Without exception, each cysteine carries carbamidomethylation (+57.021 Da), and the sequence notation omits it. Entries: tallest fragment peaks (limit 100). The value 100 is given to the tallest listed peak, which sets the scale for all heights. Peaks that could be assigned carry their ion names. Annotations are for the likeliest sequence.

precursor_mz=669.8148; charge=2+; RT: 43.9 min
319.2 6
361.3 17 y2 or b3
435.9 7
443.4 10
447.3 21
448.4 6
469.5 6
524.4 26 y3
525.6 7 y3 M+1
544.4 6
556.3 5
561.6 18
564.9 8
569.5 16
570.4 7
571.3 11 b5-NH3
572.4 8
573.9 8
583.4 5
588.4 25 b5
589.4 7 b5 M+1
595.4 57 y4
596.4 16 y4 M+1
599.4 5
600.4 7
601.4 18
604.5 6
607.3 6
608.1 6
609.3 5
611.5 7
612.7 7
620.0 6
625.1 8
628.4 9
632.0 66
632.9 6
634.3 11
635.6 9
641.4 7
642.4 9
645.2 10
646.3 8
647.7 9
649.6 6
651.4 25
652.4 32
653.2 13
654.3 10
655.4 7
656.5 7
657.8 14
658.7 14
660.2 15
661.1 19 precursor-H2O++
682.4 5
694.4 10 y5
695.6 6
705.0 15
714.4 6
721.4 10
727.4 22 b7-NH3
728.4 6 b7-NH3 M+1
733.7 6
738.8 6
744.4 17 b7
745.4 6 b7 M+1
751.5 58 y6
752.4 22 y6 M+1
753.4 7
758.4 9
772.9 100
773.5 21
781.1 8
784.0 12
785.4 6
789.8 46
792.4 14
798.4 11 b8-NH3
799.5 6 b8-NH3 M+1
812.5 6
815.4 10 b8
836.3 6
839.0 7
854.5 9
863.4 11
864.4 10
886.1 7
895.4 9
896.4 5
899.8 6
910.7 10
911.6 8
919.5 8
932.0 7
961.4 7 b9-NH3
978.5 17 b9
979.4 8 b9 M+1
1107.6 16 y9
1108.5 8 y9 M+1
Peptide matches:
  ACENLGVAYWR (prob. 99%)
Modified residues: only the fixed ones
Monoisotopic mass: 1337.6187 Da
Explained intensity: 31%
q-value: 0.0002
Protein match: Nucleotide-diphospho-sugar transferase domain-containing protein (CHLRE_02g111000v5, A8I3B1)
Order taken from the database: A1-C2, E3-L5, W10-R11

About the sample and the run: organism=Chlamydomonas reinhardtii. The proteins underwent trypsin digestion. The data were collected using CID fragmentation. Fragment masses are of low resolution, good to about 0.5 m/z.